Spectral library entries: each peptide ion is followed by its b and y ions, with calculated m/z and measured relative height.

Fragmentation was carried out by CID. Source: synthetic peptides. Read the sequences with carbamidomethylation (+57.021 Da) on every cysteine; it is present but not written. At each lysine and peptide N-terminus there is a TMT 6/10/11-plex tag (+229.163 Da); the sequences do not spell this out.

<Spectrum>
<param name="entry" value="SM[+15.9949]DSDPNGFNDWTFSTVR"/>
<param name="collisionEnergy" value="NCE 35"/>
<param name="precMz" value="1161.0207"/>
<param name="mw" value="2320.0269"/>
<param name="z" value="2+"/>
<mz>579.26 609.34 666.30 710.38 781.32 828.38 878.38 896.46 992.42 1011.49 1049.44 1125.53 1196.51 1272.60 1329.62 1425.58 1443.67 1540.72 1655.74 1742.78 1857.80</mz>
<y>8 2 1 3 40 5 1 40 2 3 1 3 1 2 4 12 1 100 1 13 1</y>
<assignment>"b3" "y5" "b4" "y6" "b5" "y14++" "b6" "y7" "b7" "y8" "b8" "y9" "b9" "y10" "y11" "b11" "y12" "y13" "y14" "y15" "y16"</assignment>
</Spectrum>

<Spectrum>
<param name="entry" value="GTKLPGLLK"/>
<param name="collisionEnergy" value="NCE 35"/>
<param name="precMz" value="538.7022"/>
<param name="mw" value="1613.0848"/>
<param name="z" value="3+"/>
<mz>188.64 287.19 373.25 376.28 378.76 388.24 429.79 478.32 489.36 506.83 563.37 602.44 613.93 619.92 659.47 664.46 745.50 756.52 858.58 869.60 1125.74</mz>
<y>2 2 42 36 8 4 100 7 30 35 28 12 3 39 13 6 6 79 10 6 2</y>
<assignment>"y1++" "b1" "b3++" "y1" "y5++" "b2" "b4++" "b5++" "y2" "b6++" "b7++" "y3" "y7++" "b8++" "y4" "y8++" "b3" "y5" "b4" "y6" "b7"</assignment>
</Spectrum>

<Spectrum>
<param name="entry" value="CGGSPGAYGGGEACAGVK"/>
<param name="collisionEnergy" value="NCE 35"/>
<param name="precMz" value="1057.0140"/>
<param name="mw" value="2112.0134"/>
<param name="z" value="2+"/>
<mz>376.28 390.20 447.22 475.34 504.24 532.37 591.28 603.40 684.84 688.33 745.35 761.88 763.43 816.39 834.47 862.42 963.51 979.45 1020.53 1036.47 1077.56 1093.49 1134.58 1150.51 1279.56 1297.64 1350.59 1368.68 1425.70 1510.63 1522.75 1581.66 1609.78 1638.68 1666.81 1723.83 1737.75</mz>
<y>47 12 12 8 22 26 68 23 2 2 28 24 31 55 51 1 17 78 27 19 20 15 78 9 36 57 27 13 12 14 100 20 10 9 5 19 31</y>
<assignment>"y1" "b1" "b2" "y2" "b3" "y3" "b4" "y4" "y12++" "b5" "b6" "y14++" "y5" "b7" "y6" "y17++" "y7" "b8" "y8" "b9" "y9" "b10" "y10" "b11" "b12" "y11" "b13" "y12" "y13" "b14" "y14" "b15" "y15" "b16" "y16" "y17" "b17"</assignment>
</Spectrum>

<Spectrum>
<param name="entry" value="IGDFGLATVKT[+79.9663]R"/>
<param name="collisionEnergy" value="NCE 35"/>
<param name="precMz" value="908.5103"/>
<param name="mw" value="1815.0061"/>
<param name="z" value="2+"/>
<mz>343.25 400.28 492.78 515.30 549.32 577.83 651.36 662.37 708.88 713.39 719.39 730.95 737.39 812.46 821.45 832.48 913.51 984.54 1004.56 1097.63 1103.63 1154.65 1301.72 1416.74 1460.89 1473.77 1641.90</mz>
<y>7 5 1 100 1 7 7 10 2 5 7 12 4 6 6 22 3 10 6 3 5 8 40 1 7 4 2</y>
<assignment>"b1" "b2" "y6++" "b3" "y7++" "y8++" "y9++" "b4" "y10++" "y3" "b5" "b10++" "y11++" "y4" "b11++" "b6" "y5" "y6" "b8" "y7" "b9" "y8" "y9" "y10" "b10" "y11" "b11"</assignment>
</Spectrum>

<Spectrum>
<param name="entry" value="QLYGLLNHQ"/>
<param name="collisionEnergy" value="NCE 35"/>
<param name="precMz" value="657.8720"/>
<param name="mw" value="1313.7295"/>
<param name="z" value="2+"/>
<mz>284.14 358.23 398.18 471.31 479.26 511.26 584.84 624.35 634.38 681.37 691.40 804.48 844.43 917.57 957.52 1031.61 1168.67</mz>
<y>21 10 11 12 1 9 76 4 19 7 13 44 5 53 6 100 12</y>
<assignment>"y2" "b1" "y3" "b2" "y8++" "y4" "b8++" "y5" "b3" "y6" "b4" "b5" "y7" "b6" "y8" "b7" "b8"</assignment>
</Spectrum>